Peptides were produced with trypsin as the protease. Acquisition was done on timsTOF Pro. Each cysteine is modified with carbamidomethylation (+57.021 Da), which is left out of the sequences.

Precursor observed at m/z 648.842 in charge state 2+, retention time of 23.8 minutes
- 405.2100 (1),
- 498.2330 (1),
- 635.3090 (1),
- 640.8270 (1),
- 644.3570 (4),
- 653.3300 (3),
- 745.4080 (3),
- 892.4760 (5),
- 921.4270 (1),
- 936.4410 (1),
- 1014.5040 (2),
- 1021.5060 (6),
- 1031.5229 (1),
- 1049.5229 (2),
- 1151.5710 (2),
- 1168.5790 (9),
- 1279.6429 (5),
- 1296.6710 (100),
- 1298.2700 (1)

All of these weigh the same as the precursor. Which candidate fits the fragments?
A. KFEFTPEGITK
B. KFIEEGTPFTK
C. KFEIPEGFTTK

A

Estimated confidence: 0.99
Peak assignments: 405.21: b3; 635.31: b5-H2O; 644.36: y6; 653.33: b5; 745.41: y7; 892.48: y8; 936.44: b8; 1021.51: y9; 1049.52: b9; 1168.58: y10; 1296.67: parent